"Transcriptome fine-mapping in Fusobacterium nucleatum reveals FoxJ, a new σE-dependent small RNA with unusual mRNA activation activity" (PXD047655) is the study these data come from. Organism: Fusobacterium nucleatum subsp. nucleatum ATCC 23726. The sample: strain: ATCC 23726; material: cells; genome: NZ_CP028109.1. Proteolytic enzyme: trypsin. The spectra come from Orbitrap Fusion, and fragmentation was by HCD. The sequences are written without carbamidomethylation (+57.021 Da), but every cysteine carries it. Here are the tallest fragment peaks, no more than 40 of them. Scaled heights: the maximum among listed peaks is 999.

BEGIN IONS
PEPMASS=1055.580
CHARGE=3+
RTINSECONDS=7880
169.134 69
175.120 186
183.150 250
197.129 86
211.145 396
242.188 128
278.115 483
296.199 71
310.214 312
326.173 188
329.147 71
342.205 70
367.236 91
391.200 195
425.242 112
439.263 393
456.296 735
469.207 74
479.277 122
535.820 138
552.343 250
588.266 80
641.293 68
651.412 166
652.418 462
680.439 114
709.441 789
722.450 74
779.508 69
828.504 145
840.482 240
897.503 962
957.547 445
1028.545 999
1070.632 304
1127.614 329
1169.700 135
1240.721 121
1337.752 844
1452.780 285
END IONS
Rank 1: YNLKPLVEIVATGTGGVDPLVMGMGPVPAIR
ID confidence: almost certain
Next best: none in contention
Calculated monoisotopic mass: 3163.7137 Da
Matched intensity: 90%
Bond coverage: 16 of 30
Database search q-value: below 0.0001
Source protein: Acetyl-CoA C-acetyltransferase (atoB, D5RE94)
Location: 268-298
Taxon: Fusobacterium nucleatum
Order not shown by the fragments: Y1-N2, K4-V7, A11-V17, P19-L20, P26-V27, P28-I30
Explained peaks: {"169.134": "internal PV-CO", "175.120": "y1", "183.150": "internal PL-CO", "197.129": "internal PV", "211.145": "internal PL", "242.188": "internal LK", "278.115": "b2", "310.214": "internal PLV", "326.173": "internal DPL", "329.147": "internal GGVD", "342.205": "internal LVE", "391.200": "b3", "425.242": "internal VDPL", "456.296": "y4", "479.277": "b8^2", "535.820": "b9^2", "552.343": "internal PLVEI", "651.412": "internal PLVEIV", "652.418": "y6", "709.441": "y7", "828.504": "b7", "840.482": "y8", "897.503": "y9", "957.547": "b8", "1028.545": "y10", "1070.632": "b9", "1127.614": "y11", "1169.700": "b10", "1337.752": "y13", "1452.780": "y14"}